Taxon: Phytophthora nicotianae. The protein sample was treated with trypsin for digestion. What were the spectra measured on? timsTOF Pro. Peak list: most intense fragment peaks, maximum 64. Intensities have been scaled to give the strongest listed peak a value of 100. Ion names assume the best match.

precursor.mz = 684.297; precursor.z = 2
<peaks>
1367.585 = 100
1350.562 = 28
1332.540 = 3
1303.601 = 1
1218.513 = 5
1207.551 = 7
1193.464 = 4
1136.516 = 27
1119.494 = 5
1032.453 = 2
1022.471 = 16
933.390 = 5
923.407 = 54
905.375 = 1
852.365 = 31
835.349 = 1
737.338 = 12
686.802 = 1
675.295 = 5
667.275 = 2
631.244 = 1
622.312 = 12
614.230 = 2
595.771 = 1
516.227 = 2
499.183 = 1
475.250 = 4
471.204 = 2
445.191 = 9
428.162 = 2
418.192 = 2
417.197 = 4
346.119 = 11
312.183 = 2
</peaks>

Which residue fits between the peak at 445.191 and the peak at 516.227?
With a residue mass of 71.037, alanine (A) matches the gap of 71.036.

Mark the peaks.
ion	m/z
y2	312.183
y3	475.250
y4	622.312
y5	737.338
y6	852.365
y7	923.407
y8	1022.471
y9	1136.516
y10	1207.551
b3	346.119
b4	445.191
b5	516.227
b6	631.244
b10	1193.464
y6-NH3	835.349
y9-NH3	1119.494
y10-NH3++	595.771
b4-NH3	428.162
b6-NH3	614.230
p-H2O++	675.295
p	1367.585

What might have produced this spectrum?
C[Carbamidomethyl]ANVADDFYHR 0.99

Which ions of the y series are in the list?
y2, y3, y4, y5, y6, y7, y8, y9 and y10.

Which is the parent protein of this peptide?
Beta-glucosidase (L917_09274, W2L4R6), residues 97 to 107 (shared; other genes: 33).